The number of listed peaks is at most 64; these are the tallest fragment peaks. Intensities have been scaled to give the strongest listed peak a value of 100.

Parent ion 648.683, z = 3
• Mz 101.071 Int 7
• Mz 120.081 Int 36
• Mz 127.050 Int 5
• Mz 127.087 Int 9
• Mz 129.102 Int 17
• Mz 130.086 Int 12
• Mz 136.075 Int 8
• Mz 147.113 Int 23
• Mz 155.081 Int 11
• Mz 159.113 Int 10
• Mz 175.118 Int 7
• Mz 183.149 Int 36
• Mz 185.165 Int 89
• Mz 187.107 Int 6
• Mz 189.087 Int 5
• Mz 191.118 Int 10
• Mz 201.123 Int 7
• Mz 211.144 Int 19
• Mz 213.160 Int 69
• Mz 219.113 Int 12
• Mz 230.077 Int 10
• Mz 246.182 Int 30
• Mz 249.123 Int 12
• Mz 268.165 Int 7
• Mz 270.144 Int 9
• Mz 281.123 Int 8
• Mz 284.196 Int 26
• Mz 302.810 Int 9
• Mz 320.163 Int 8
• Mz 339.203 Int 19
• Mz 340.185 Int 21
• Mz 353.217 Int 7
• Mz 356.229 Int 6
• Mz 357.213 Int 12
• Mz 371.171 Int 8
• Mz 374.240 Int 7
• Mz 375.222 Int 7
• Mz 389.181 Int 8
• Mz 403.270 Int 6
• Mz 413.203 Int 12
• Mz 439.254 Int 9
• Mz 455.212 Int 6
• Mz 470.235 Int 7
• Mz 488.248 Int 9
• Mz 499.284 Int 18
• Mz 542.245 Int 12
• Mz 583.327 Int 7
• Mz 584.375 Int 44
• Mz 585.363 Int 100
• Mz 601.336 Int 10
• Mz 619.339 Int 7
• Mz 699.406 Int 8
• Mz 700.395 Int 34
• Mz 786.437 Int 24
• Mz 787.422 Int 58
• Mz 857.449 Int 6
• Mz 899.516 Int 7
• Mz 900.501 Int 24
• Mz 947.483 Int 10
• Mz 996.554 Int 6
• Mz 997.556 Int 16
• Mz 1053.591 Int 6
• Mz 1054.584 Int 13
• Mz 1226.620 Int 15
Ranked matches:
1. VLAFTSVGDGPLSDPIQ[+0.9840]VK [less likely, 35%]
Explained peaks: 120.081 Imm-F, 127.087 GP-CO internal, 129.102 y1-H2O+, 130.086 y1-NH3+, 147.113 y1+, 155.081 GP internal, 159.113 SV-CO internal, 183.149 PL-CO internal, 185.165 a2+, 187.107 SV internal, 189.087 TS internal, 191.118 AF-CO internal, 201.123 LS internal, 211.144 PL internal, 213.160 b2+, 219.113 AF internal, 230.077 GDG internal, 246.182 y2+, 249.123 FT internal, 268.165 GPL internal, 284.196 b3+, 320.163 AFT internal, 340.185 PIQ[+0.9840] internal, 357.213 y3-H2O+, 375.222 y3+, 413.203 PLSD internal, 439.254 PIQ[+0.9840]V internal, 455.212 DPIQ[+0.9840] internal, 499.284 y9++, 585.363 y5+, 601.336 b6-H2O+, 619.339 b6+, 700.395 y6+, 787.422 y7+, 857.449 y17-H2O++, 900.501 y8+, 947.483 b10+, 997.556 y9+, 1054.584 y10+, 1226.620 y12+

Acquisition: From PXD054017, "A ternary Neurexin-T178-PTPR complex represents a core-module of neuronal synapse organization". The study's record names Mus musculus and Rattus norvegicus. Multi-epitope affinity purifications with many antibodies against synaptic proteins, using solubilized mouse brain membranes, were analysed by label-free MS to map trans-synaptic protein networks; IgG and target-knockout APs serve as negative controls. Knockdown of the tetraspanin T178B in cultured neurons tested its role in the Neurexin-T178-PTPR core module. The proteins underwent trypsin digestion.